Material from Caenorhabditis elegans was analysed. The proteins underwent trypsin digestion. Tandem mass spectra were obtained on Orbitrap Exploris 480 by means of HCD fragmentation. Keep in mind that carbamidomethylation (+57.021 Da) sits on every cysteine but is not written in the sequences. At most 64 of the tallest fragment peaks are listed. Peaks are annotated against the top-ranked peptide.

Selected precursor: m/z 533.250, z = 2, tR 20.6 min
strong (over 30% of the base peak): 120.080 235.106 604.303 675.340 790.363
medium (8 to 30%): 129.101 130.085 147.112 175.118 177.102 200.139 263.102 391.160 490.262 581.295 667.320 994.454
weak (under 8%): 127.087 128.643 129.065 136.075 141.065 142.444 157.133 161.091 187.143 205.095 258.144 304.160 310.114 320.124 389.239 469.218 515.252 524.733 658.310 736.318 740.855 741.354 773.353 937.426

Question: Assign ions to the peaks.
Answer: 175.118 [y1], 304.160 [y2], 490.262 [y4], 604.303 [y5], 675.340 [y6], 790.363 [y7], 937.426 [y8], 469.218 [y8^2], 994.454 [y9], 129.065 [b2], 391.160 [b4], 658.310 [y6-17], 524.733 [precursor-17^2], 177.102 [internal GF-28], 205.095 [internal GF], 235.106 [internal FD-28], 263.102 [internal FD], 320.124 [internal GFD], 120.080 [immonium F]

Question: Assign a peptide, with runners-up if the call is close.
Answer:
#1 AGFDANSVER, 99%

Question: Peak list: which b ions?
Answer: b2 and b4.

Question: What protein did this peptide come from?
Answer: Regulator of telomere elongation helicase 1 homolog (rtel-1, Q93575), residues 371 to 380.

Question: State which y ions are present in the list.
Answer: y1, y2, y4, y5, y6, y7, y8 and y9.

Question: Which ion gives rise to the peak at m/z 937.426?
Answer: Ion: y8. m/z: 937.426. Corresponds to the last 8 residues (FDANSVER), charge 1+.